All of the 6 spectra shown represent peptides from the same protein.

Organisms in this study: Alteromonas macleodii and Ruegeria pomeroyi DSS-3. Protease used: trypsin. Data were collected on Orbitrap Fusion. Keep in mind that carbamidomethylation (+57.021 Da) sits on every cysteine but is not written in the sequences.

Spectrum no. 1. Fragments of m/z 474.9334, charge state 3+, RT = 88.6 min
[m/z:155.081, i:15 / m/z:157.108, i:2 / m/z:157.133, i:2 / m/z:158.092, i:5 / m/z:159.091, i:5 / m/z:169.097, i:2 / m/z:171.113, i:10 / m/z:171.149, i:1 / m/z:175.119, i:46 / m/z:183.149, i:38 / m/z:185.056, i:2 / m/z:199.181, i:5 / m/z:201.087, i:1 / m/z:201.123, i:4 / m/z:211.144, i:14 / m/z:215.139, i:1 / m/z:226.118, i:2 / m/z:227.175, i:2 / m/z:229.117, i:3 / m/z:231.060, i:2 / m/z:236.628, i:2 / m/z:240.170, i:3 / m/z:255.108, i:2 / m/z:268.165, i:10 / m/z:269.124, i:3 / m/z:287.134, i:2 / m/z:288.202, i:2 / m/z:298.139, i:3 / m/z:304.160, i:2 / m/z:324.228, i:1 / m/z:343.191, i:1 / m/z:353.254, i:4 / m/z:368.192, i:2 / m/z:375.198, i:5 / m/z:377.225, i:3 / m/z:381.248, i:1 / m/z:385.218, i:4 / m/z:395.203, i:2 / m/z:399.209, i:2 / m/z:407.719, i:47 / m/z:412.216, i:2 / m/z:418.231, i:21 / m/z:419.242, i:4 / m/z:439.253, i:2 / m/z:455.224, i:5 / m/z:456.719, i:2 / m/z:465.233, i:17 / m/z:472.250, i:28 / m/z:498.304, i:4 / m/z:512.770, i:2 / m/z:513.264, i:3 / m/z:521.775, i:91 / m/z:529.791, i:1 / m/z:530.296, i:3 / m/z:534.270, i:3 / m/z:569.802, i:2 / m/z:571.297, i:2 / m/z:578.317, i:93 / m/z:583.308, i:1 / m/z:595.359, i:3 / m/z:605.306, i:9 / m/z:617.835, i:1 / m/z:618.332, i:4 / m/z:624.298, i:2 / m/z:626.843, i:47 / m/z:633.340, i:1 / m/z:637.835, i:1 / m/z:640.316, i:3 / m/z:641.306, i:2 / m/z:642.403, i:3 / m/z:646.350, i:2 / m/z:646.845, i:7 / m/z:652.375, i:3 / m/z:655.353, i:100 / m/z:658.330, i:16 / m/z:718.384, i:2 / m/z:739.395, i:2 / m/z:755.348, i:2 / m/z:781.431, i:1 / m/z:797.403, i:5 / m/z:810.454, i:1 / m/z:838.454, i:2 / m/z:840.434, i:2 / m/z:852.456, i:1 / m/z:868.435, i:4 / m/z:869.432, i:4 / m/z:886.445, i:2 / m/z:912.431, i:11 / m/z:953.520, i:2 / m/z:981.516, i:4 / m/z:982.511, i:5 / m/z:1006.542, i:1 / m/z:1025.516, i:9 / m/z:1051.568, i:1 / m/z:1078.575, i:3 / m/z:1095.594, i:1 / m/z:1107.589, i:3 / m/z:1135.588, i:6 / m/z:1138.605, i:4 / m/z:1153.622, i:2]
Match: LGPLLDRWPAER (0.99)
Ion assignments: 155.08 [GP internal], 157.11 [y1-H2O], 158.09 [y1-NH3], 159.09 [Imm-W], 169.10 [PA internal], 171.11 [b2], 175.12 [y1], 183.15 [PL-CO internal], 199.18 [LL-CO internal], 201.09 [AE internal], 201.12 [LD-CO internal], 211.14 [PL internal], 227.18 [LL internal], 229.12 [LD internal], 236.63 [y4^2+], 240.17 [a3], 268.17 [b3], 287.13 [y2-NH3], 298.14 [PAE internal], 304.16 [y2], 324.23 [PLL internal], 353.25 [a4], 375.20 [y3], 381.25 [b4], 385.22 [LDR internal], 399.21 [y6-NH3^2+], 407.72 [y6^2+], 418.23 [y10^3+], 439.25 [PLLD internal], 455.22 [y4-NH3], 456.72 [y7-NH3^2+], 465.23 [y7^2+], 472.25 [y4], 498.30 [LLDR internal], 512.77 [y8-H2O^2+], 513.26 [y8-NH3^2+], 521.78 [y8^2+], 569.80 [y9-NH3^2+], 571.30 [LDRW internal], 578.32 [y9^2+], 595.36 [PLLDR internal], 617.84 [y10-H2O^2+], 618.33 [y10-NH3^2+], 626.84 [y10^2+], 640.32 [y5-H2O], 641.31 [y5-NH3], 646.35 [y11-H2O^2+], 646.85 [y11-NH3^2+], 655.35 [y11^2+], 658.33 [y5], 781.43 [PLLDRW internal], 797.40 [y6-NH3], 912.43 [y7-NH3], 1025.52 [y8-NH3], 1138.61 [y9-NH3]

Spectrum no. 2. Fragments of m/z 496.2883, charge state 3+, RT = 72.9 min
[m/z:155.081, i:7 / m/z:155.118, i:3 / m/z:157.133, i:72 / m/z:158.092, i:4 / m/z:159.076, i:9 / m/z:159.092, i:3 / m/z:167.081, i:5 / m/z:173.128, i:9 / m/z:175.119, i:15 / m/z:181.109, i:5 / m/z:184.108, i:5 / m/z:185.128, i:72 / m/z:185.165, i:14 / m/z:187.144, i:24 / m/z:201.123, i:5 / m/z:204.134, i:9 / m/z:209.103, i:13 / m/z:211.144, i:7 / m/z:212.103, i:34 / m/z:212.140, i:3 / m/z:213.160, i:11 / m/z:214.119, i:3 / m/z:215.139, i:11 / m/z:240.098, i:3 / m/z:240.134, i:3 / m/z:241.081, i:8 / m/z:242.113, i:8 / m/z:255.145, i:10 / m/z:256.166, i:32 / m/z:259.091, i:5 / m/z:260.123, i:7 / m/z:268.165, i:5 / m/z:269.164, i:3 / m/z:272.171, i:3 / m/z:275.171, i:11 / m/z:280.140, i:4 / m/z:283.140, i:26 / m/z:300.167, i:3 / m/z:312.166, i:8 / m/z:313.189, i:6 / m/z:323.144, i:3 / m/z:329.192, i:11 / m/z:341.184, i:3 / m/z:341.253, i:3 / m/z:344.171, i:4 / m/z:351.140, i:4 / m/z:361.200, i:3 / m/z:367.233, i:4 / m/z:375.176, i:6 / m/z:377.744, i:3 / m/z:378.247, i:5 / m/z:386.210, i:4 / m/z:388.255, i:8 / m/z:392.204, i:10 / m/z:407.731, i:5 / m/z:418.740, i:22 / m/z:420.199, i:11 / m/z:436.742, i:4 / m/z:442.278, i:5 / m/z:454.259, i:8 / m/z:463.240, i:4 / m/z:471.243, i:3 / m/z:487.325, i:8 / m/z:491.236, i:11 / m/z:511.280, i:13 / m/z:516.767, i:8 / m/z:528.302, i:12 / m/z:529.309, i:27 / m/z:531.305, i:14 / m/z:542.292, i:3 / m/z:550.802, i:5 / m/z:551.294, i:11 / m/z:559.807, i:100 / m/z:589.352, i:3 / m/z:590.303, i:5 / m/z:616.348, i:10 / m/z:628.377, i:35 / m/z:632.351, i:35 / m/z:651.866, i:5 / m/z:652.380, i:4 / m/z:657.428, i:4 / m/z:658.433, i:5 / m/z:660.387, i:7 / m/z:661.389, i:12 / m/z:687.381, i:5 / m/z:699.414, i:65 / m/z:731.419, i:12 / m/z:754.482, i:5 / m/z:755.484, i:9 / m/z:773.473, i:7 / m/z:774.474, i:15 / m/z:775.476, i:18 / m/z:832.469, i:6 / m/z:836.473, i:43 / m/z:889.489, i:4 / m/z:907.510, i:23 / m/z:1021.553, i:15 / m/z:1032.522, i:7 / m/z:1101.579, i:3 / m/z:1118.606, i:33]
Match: LAALPNAHAVSLGPR (0.99)
Ion assignments: 155.08 [GP internal], 157.13 [a2], 158.09 [y1-NH3], 173.13 [SL-CO internal], 175.12 [y1], 181.11 [AH-CO internal], 184.11 [PN-CO internal], 185.13 [b2], 201.12 [SL internal], 209.10 [AH internal], 211.14 [LP internal], 212.10 [PN internal], 255.15 [y2-NH3], 256.17 [b3], 268.17 [LGP internal], 272.17 [y2], 280.14 [AHA internal], 283.14 [PNA internal], 312.17 [y3-NH3], 323.14 [NAH internal], 329.19 [y3], 386.21 [b8-NH3^2+], 418.74 [y8^2+], 420.20 [PNAH internal], 442.28 [y4], 454.26 [y9^2+], 491.24 [PNAHA internal], 511.28 [y10^2+], 529.31 [y5], 550.80 [y11-H2O^2+], 551.29 [y11-NH3^2+], 559.81 [y11^2+], 590.30 [PNAHAV internal], 616.35 [y12^2+], 628.38 [y6], 651.87 [y13^2+], 687.38 [y14^2+], 699.41 [y7], 836.47 [y8], 907.51 [y9], 1021.55 [y10], 1101.58 [y11-NH3], 1118.61 [y11]

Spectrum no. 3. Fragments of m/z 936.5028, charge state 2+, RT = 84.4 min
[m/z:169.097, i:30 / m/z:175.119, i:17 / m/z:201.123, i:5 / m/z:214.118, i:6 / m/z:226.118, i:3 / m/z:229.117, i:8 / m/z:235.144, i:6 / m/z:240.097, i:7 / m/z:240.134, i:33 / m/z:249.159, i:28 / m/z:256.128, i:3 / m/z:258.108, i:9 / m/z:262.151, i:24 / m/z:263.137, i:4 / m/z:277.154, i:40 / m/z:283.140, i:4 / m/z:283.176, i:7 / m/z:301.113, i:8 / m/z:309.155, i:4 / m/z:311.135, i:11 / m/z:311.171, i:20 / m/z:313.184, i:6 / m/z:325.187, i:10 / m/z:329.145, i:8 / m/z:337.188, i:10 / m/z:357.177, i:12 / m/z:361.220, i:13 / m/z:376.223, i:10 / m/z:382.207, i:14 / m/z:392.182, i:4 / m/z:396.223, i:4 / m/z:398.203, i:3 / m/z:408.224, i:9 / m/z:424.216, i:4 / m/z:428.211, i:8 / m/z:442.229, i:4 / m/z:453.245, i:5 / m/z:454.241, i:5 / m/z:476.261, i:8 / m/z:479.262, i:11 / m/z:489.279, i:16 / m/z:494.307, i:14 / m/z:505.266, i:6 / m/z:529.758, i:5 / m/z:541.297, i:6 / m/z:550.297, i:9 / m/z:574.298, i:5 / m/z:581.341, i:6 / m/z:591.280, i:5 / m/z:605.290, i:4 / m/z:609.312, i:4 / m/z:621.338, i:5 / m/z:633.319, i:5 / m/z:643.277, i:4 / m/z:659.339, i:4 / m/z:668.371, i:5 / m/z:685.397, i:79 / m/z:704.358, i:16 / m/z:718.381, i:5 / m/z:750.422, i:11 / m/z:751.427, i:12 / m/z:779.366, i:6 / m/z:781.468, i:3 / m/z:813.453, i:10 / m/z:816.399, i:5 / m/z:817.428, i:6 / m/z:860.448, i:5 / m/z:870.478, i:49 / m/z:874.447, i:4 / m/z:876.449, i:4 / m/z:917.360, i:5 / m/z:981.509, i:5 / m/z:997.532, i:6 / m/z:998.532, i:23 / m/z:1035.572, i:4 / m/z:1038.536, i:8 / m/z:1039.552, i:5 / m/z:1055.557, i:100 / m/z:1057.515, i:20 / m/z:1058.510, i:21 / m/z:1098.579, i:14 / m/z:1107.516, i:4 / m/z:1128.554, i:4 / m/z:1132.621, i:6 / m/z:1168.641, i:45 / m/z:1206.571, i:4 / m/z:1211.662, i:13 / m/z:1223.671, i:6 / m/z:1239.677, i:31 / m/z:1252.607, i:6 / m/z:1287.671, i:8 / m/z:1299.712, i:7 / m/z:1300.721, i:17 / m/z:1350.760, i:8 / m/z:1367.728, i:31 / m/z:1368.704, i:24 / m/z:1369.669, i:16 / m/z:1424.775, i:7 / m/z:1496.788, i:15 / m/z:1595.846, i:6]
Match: LYVEQALGQGQPVQVSR (0.99)
Ion assignments: 175.12 [y1], 201.12 [VE-CO internal], 226.12 [QP internal], 229.12 [VE internal], 235.14 [YV-CO internal], 240.10 [EQ-H2O internal], 249.16 [a2], 258.11 [EQ internal], 262.15 [y2], 263.14 [YV internal], 277.15 [b2], 283.14 [GQP internal], 311.14 [EQA-H2O internal], 313.18 [QAL internal], 325.19 [QPV internal], 329.15 [EQA internal], 357.18 [VEQ internal], 361.22 [y3], 376.22 [b3], 382.21 [GQPV internal], 392.18 [YVE internal], 428.21 [VEQA internal], 442.23 [EQAL internal], 453.25 [QPVQ internal], 489.28 [y4], 505.27 [b4], 633.32 [b5], 668.37 [y6-NH3], 685.40 [y6], 704.36 [b6], 813.45 [y7], 870.48 [y8], 981.51 [y9-NH3], 998.53 [y9], 1038.54 [y10-NH3], 1055.56 [y10], 1168.64 [y11], 1239.68 [y12], 1367.73 [y13], 1496.79 [y14], 1595.85 [y15]

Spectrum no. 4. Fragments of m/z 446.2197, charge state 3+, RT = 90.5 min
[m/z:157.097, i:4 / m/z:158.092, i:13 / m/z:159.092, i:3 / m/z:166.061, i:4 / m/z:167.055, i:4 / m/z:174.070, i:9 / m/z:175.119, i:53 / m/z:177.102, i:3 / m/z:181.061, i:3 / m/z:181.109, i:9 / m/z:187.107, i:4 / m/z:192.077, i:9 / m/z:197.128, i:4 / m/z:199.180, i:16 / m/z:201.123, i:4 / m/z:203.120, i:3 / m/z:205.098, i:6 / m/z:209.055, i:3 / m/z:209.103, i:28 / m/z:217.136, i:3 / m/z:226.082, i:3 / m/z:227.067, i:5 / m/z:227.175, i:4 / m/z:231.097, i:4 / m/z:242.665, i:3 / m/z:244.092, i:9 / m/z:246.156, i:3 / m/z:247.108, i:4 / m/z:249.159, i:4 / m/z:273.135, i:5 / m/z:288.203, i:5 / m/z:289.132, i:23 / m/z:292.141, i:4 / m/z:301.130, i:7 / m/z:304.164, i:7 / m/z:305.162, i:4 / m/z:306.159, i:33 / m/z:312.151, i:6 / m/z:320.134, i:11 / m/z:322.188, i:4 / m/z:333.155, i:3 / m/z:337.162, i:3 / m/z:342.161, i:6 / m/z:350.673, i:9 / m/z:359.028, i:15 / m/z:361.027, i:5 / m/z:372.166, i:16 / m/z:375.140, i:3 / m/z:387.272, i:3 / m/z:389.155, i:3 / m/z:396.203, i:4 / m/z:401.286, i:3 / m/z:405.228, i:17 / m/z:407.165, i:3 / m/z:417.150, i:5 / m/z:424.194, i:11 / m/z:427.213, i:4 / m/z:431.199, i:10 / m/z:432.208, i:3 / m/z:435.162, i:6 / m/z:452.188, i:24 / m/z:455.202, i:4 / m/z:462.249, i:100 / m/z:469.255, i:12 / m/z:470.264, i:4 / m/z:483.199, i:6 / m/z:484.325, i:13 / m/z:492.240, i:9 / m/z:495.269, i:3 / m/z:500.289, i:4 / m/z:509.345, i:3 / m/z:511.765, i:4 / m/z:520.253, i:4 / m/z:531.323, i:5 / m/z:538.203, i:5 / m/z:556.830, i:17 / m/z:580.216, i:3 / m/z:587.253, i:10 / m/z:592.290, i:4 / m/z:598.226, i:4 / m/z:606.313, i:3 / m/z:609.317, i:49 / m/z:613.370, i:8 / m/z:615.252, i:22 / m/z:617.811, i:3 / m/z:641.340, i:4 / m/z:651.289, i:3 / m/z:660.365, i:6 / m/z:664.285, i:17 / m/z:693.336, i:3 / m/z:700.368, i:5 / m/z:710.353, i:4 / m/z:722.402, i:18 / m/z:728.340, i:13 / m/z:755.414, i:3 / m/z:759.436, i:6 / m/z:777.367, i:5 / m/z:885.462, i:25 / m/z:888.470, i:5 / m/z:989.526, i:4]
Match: DQAHYLFGVMR (0.99)
Ion assignments: 158.09 [y1-NH3], 175.12 [y1], 177.10 [FG-CO internal], 181.11 [AH-CO internal], 203.12 [y3^2+], 205.10 [FG internal], 209.10 [AH internal], 226.08 [b2-H2O], 227.07 [b2-NH3], 244.09 [b2], 273.14 [HY-CO internal], 289.13 [y2-NH3], 301.13 [HY internal], 305.16 [y5^2+], 306.16 [y2], 337.16 [QAH internal], 372.17 [AHY internal], 405.23 [y3], 424.19 [a4], 435.16 [b4-NH3], 452.19 [b4], 462.25 [y4], 511.77 [y8^2+], 587.25 [a5], 592.29 [y5-NH3], 598.23 [b5-NH3], 609.32 [y5], 615.25 [b5], 722.40 [y6], 728.34 [b6], 885.46 [y7]
Looks chimeric with: VGGMTEVEVKER, 3+, precursor 445.23. Ions: 157.10 [b2], 304.16 [y2], 531.32 [y4], 660.37 [y5], 759.44 [y6], 989.53 [y8]

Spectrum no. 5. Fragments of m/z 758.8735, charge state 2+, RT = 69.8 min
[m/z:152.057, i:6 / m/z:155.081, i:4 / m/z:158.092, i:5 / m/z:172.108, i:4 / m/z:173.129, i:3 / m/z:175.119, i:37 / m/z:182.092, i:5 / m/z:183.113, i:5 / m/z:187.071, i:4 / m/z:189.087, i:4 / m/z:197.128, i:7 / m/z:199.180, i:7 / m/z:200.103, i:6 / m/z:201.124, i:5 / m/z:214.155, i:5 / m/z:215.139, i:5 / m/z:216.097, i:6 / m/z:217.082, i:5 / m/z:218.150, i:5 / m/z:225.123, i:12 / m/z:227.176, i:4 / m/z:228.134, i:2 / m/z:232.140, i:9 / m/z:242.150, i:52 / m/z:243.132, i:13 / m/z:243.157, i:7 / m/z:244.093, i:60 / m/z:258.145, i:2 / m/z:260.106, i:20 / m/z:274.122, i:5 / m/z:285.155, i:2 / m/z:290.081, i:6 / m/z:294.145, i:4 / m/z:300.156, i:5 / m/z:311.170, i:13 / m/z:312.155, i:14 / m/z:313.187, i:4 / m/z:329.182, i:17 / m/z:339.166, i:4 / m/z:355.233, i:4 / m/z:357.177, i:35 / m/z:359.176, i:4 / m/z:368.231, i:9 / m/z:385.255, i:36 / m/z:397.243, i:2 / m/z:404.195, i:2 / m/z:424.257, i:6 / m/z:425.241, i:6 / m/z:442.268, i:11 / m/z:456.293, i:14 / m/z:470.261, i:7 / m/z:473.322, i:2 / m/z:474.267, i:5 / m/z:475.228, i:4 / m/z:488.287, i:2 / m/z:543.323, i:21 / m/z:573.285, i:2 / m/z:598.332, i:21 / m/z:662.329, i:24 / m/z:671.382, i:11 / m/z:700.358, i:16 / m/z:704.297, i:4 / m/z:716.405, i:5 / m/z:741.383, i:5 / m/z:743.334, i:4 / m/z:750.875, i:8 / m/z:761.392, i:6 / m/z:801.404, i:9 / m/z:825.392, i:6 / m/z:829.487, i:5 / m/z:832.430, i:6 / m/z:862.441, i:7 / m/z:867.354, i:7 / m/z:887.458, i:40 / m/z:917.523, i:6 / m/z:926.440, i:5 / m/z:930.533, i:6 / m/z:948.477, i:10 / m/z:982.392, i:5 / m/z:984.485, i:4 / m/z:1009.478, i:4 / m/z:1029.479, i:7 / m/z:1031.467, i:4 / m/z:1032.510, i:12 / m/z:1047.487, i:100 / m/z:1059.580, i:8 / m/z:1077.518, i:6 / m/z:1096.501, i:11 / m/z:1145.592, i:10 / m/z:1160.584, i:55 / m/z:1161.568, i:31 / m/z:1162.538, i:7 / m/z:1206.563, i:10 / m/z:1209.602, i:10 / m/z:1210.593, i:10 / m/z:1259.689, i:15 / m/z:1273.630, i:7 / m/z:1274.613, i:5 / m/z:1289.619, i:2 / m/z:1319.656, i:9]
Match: GGELLCESQSAPLR (0.99)
Ion assignments: 158.09 [y1-NH3], 175.12 [y1], 187.07 [GE internal], 189.09 [ES-CO internal], 199.18 [LL-CO internal], 215.14 [EL-CO internal], 216.10 [a3], 217.08 [ES internal], 225.12 [EL-H2O internal], 227.18 [LL internal], 243.13 [EL internal], 244.09 [b3], 274.12 [LC internal], 290.08 [CE internal], 300.16 [GEL internal], 329.18 [a4], 339.17 [b4-H2O], 357.18 [b4], 368.23 [y3-NH3], 385.26 [y3], 442.27 [a5], 456.29 [y4], 470.26 [b5], 543.32 [y5], 671.38 [y6], 741.38 [y7-NH3], 887.46 [y8], 1029.48 [y9-H2O], 1047.49 [y9]

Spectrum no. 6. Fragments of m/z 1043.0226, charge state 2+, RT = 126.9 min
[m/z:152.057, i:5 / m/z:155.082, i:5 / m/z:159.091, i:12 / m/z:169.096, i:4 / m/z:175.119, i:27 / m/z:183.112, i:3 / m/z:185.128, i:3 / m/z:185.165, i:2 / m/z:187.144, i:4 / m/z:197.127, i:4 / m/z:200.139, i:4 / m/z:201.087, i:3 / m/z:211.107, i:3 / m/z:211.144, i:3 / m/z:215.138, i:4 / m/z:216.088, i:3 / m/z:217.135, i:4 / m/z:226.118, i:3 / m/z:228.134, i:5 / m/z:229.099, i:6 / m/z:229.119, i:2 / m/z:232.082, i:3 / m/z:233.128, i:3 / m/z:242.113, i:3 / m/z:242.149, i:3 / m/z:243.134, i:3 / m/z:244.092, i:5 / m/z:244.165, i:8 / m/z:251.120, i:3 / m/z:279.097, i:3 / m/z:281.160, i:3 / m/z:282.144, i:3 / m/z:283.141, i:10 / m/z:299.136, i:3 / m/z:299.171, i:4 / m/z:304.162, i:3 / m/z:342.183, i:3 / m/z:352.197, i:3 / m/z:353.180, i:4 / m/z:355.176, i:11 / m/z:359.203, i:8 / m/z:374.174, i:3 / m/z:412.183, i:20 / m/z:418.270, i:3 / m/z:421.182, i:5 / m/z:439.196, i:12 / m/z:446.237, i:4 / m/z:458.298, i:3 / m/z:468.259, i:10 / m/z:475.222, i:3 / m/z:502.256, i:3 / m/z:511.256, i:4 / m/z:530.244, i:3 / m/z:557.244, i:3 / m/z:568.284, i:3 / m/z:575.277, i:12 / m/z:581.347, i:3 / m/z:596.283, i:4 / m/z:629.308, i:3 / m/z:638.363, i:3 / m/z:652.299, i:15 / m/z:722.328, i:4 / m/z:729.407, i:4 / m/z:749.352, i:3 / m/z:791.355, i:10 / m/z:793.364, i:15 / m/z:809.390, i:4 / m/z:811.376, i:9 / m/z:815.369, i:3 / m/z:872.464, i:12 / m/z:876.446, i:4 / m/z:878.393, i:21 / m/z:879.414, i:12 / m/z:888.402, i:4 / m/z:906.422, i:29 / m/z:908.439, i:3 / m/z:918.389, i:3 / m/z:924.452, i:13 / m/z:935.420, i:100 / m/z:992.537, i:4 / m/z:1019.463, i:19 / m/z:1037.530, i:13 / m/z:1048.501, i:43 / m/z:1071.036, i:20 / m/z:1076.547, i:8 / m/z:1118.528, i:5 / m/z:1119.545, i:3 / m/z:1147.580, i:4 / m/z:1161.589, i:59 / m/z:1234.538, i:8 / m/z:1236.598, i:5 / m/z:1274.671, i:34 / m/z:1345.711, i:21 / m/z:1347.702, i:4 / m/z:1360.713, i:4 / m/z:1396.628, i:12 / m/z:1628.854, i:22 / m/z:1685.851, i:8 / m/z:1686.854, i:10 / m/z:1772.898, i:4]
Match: TGGPSGPWAILIGPEGGFSER (0.99)
Ion assignments: 155.08 [GP internal], 159.09 [Imm-W], 175.12 [y1], 185.13 [AI internal], 242.11 [GPS internal], 244.09 [EGG internal], 299.14 [GGPS internal], 304.16 [y2], 355.18 [PWA internal], 374.17 [y3-NH3], 439.20 [b6-H2O], 468.26 [PWAI internal], 581.35 [PWAIL internal], 596.28 [PSGPWA internal], 652.30 [y6], 722.33 [b8-H2O], 793.36 [b9-H2O], 811.38 [b9], 878.39 [y8], 918.39 [y9-NH3], 924.45 [b10], 935.42 [y9], 1037.53 [b11], 1048.50 [y10], 1161.59 [y11], 1274.67 [y12], 1345.71 [y13], 1628.85 [y15], 1685.85 [y16], 1686.85 [y16 isotope], 1772.90 [y17]

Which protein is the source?
Ribosomal RNA small subunit methyltransferase E (SPO3629, Q5LMD5, Ruegeria pomeroyi).

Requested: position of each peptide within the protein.
LYVEQALGQGQPVQVSR (7-23), DQAHYLFGVMR (24-34), GGELLCESQSAPLR (62-75), LGPLLDRWPAER (150-161), TGGPSGPWAILIGPEGGFSER (190-210), LAALPNAHAVSLGPR (215-229).

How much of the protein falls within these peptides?
They account for 90 of the protein's 251 residues (36%).